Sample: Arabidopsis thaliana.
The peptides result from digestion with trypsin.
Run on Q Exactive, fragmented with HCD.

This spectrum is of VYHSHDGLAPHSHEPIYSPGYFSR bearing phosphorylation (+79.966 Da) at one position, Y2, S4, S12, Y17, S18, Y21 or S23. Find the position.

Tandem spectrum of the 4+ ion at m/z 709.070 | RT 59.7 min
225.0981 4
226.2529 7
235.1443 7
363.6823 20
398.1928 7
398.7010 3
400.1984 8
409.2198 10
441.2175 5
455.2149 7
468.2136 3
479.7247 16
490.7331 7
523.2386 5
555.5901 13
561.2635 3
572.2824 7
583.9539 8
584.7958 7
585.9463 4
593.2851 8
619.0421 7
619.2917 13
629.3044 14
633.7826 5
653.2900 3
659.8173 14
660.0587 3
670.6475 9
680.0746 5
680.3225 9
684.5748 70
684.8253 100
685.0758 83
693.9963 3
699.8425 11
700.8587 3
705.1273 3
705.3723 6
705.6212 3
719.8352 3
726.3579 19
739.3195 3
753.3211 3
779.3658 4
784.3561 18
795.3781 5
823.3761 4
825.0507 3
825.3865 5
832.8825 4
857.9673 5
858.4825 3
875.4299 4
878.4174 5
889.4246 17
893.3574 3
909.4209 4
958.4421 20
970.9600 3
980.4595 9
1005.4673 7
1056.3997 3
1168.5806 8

The site of modification is S18; the peptide is VYHSHDGLAPHSHEPIYS(+79.97)PGYFSR. S18, not Y17, is consistent with y7 at 893.3574 and b17++ at 970.9600. It is S18, and not Y21, that fits y6++ at 363.6823, y5 at 629.3044 and y6 at 726.3579. There is a fit between y6++ at 363.6823, y5 at 629.3044 and y6 at 726.3579 and S18, and none between y6++ at 363.6823, y5 at 629.3044 and y6 at 726.3579 and S23.

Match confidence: confident, 99%
Fragment annotation: 225.0981 [int(HS)] | 235.1443 [a2] | 363.6823 [y6++] | 398.1928 [y7-H3PO4++] | 400.1984 [b3] | 409.2198 [y3] | 455.2149 [b8++] | 479.7247 [y8-H3PO4++] | 490.7331 [b9++] | 523.2386 [b14+++] | 555.5901 [b15+++] | 572.2824 [y4] | 584.7958 [y10-H3PO4++] | 593.2851 [b16+++] | 629.3044 [y5] | 633.7826 [y10++] | 684.5748 [precursor-H3PO4++++] | 684.8253 [precursor-H3PO4++++ isotope] | 685.0758 [precursor-H3PO4++++ 2nd isotope] | 719.8352 [b13++] | 726.3579 [y6] | 739.3195 [b6] | 784.3561 [b14++] | 795.3781 [y7-H3PO4] | 832.8825 [b15++] | 878.4174 [y15-H3PO4++] | 889.4246 [b16++] | 893.3574 [y7] | 909.4209 [b8] | 958.4421 [y8-H3PO4] | 970.9600 [b17++] | 980.4595 [b9] | 1005.4673 [b18-H3PO4++] | 1168.5806 [y10-H3PO4]